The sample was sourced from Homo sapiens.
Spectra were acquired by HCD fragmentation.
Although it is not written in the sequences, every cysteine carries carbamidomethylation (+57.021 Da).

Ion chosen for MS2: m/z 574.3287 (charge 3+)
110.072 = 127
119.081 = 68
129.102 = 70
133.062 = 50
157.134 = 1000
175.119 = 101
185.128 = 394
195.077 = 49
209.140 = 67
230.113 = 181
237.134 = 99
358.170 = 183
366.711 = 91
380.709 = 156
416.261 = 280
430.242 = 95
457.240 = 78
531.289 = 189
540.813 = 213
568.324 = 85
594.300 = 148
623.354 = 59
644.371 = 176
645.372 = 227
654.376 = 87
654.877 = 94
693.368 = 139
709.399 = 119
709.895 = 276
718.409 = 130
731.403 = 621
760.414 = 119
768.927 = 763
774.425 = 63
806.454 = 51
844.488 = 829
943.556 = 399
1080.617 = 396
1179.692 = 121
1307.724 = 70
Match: ALTQQVHVLSLDQIR (prob. 0.99)
Molecular formula: C75H129N23O23
Mass error: +0.6 ppm
Share of listed intensity explained: 91%
Cleavages seen: 12 of 14
Protein: Protein sprouty homolog 2 (SPRY2, O43597)
Protein positions: 33-47
Species: Homo sapiens
Measured neutral mass: 1719.964 Da
Order taken from the database: A1-L2, Q13-I14
Fragment annotation: y1 175.119, y3 416.261, y4 531.289, y5 644.371, y6 731.403, y7 844.488, y8 943.556, y9 1080.617, y9^2 540.813, y10 1179.692, y11^2 654.376, y12^2 718.409, y13^2 768.927, b2 185.128, y11-H2O^2 645.372, y12-H2O^2 709.399, y12-NH3^2 709.895, b6-H2O 623.354, b7-H2O 760.414, b7-H2O^2 380.709, b8-H2O^2 430.242, a2 157.134, p-H2O^3 568.324, internal VH-CO 209.140, internal TQ 230.113, internal VH 237.134, internal TQQ 358.170, internal TQQV 457.240, H immonium 110.072, y11^2 M+1 654.877